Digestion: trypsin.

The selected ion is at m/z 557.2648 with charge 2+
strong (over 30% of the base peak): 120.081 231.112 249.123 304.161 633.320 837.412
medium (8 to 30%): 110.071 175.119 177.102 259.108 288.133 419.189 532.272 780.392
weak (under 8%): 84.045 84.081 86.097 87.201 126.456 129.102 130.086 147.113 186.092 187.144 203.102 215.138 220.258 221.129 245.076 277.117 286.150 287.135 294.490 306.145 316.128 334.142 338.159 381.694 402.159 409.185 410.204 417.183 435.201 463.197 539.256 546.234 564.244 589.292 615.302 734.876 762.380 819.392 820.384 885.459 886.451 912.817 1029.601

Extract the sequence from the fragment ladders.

From precursor m/z 557.2648 and charge 2+, the neutral mass comes to 1112.515 Da.

y ions, from the C-terminus, starting at water plus a proton (19.018):
y1 175.119: +156.101 = R
y2 304.161: +129.042 = E
y3 419.189: +115.028 = D
y4 532.272: +113.083 = L/I
y5 633.320: +101.048 = T
y6 780.392: +147.072 = F
y7 837.412: +57.020 = G
The whole peptide (MH+) lies 276.11 above the last y ion, matching possibly E + F

The b ions, taken from the N-terminus, build up from a proton (1.007):
b2 277.117: +276.110 = possibly E + F
b3 334.142: +57.025 = G

These steps get as far as <276.110>GFTLDER, leaving the gaps open. L is written for L/I.

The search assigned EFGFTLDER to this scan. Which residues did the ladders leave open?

EF accounts for the 276.110 gap (calc. 276.111).
Calculated mass 1112.514 Da; observed 1112.515 Da.

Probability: 99%
What each peak is: imm. E-H2O 84.045, imm. L/I 86.097, imm. F 120.081, y1 175.119, TL-CO internal 187.144, TL internal 215.138, DE internal 245.076, a2 249.123, b2-H2O 259.108, b2 277.117, y2-H2O 286.150, y2-NH3 287.135, y2 304.161, a3 306.145, b3-H2O 316.128, b3 334.142, y6-H2O^2 381.694, y3-NH3 402.159, y7-H2O^2 410.204, y3 419.189, b4-H2O 463.197, y4 532.272, b5-H2O 564.244, y5-H2O 615.302, y5 633.320, y6-H2O 762.380, y6 780.392, y7-H2O 819.392, y7-NH3 820.384, y7 837.412